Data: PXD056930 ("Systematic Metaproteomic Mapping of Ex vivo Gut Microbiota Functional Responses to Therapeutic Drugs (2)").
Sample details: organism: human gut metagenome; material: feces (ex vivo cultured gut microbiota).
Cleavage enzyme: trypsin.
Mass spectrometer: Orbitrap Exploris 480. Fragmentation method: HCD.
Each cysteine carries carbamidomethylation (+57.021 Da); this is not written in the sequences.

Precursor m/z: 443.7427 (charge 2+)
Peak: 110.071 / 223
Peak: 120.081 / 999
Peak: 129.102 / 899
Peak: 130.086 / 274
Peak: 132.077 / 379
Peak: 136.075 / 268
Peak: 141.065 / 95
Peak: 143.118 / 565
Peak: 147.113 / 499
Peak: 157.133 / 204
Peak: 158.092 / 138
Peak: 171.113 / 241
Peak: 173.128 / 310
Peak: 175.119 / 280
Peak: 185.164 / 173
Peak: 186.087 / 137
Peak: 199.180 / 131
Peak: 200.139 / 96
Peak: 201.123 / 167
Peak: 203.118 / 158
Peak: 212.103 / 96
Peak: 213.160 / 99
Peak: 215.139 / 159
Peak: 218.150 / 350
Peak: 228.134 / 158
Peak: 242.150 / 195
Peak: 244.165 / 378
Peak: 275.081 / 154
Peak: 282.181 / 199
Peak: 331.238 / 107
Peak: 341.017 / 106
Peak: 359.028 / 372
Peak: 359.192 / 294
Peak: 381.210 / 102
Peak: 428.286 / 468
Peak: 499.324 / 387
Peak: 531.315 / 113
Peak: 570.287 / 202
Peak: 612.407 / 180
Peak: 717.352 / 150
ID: NCLAPIAK
P(correct): 50%
Could also be: NCLAPLAK, probability 50%
These differ only by I and L, which have the same mass.
Measured neutral mass: 885.471 Da
Fragment annotation (best match): 147.11 (y1), 218.15 (y2), 428.29 (y4), 499.32 (y5), 612.41 (y6), 275.08 (b2), 129.10 (y1-H2O), 130.09 (y1-NH3), 200.14 (y2-H2O), 201.12 (y2-NH3), 282.18 (internal-LAP)